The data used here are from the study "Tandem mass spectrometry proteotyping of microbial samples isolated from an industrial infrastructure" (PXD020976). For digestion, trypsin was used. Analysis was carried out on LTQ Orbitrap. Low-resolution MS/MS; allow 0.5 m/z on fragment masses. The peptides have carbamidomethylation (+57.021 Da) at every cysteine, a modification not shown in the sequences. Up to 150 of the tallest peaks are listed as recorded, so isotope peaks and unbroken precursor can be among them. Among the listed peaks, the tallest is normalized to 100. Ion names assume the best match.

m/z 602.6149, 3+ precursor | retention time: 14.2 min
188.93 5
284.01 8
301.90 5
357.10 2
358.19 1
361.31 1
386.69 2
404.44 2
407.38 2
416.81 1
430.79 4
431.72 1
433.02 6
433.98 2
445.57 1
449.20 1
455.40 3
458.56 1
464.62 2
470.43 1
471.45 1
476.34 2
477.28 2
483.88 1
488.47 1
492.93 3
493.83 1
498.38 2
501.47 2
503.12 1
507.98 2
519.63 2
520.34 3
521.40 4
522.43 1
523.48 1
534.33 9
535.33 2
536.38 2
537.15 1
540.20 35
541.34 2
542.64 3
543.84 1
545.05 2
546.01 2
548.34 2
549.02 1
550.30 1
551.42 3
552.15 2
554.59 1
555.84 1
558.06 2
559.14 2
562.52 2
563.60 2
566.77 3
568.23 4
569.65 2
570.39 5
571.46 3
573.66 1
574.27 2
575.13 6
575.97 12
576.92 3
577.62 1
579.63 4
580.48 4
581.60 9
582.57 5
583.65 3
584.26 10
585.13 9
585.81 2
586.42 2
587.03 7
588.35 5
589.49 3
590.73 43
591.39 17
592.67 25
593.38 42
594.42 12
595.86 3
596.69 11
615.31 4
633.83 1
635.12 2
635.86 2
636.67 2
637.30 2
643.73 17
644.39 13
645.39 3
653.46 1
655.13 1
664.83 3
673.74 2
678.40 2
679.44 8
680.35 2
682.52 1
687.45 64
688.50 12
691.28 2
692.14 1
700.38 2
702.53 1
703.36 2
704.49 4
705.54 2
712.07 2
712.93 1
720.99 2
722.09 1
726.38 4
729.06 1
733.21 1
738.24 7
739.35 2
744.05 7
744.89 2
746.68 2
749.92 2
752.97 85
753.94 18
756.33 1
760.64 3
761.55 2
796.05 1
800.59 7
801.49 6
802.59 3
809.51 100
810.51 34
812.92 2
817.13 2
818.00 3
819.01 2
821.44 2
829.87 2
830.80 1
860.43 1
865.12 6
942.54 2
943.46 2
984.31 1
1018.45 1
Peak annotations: 407.38 (y(3)+); 738.24 (y(6)+); 615.31 (y(10)++); 643.73 (y(11)++); 687.45 (y(12)++); 752.97 (y(13)++); 809.51 (y(14)++); 540.20 (y(14)+++); 520.34 (b(5)+); 596.69 (prec-H2O+++); 739.35 (y(6)+ isotope)
Candidate peptides: {"STLMSGEM[Oxidation]SKTDDFIK": 0.98}
Formula: C75H124N18O29S2
Theoretical neutral mass: 1804.8223 Da
Precursor mass error: +0.3 ppm
Bonds covered: 7 of 15
Neutral mass: 1804.823 Da
Stretches of unproven order: S1-T2, E7-K10, T11-D13, F14-K16